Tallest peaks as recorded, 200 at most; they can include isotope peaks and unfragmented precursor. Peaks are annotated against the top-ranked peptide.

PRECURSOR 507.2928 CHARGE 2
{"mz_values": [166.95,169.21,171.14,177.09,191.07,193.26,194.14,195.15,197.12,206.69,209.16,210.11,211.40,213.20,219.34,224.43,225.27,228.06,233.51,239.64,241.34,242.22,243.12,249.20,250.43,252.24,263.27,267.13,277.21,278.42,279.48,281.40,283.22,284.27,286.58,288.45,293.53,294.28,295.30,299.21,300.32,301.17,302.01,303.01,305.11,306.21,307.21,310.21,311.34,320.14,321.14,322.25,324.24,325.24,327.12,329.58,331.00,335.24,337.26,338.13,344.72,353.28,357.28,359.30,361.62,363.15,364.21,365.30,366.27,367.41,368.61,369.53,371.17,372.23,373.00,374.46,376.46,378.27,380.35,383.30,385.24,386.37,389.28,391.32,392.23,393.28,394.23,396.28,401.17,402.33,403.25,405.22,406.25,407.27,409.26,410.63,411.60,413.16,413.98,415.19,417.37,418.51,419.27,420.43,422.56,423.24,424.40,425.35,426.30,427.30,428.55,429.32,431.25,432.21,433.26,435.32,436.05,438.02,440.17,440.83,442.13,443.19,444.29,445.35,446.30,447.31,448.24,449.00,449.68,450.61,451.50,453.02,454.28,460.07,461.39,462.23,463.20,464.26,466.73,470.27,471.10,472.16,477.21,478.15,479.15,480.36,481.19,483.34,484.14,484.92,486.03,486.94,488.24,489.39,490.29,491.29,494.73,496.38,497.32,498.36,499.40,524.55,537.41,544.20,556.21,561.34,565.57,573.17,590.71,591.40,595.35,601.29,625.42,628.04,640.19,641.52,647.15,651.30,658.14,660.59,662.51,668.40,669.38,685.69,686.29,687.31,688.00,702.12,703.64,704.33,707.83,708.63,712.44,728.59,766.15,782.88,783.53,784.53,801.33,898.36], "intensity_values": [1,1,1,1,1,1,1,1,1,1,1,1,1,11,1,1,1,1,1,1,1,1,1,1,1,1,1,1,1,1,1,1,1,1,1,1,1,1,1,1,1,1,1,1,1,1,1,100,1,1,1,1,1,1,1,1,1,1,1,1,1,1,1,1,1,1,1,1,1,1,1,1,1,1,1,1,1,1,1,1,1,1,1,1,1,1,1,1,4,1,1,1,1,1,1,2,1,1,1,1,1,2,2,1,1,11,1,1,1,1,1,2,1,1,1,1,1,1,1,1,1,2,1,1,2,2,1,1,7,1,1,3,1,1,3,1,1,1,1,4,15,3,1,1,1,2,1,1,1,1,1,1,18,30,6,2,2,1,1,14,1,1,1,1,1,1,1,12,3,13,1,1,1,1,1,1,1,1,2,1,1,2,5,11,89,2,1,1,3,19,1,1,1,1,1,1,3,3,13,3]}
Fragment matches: 213.20 y2+, 310.21 y3+, 423.24 y4+, 419.27 b3+, 591.40 b5+, 704.33 b6+, 801.33 b7+, 898.36 b8+, 401.17 b3-H2O+, 573.17 b5-H2O+, 686.29 b6-H2O+, 783.53 b7-H2O+, 498.36 precursor-H2O++, 402.33 b3-H2O+ isotope, 424.40 y4+ isotope, 687.31 b6-H2O+ isotope
Best candidate: (+57.02)-FTIATLPPP
Conf.: 70%
Lower-ranked matches: none in contention
Observed mass: 1012.571 Da

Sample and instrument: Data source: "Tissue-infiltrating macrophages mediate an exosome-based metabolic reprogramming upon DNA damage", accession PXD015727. Sampled organism(s): Mus musculus. Protease for the digest: trypsin. What were the spectra measured on? LTQ Orbitrap. Fragment tolerance: 0.5 m/z.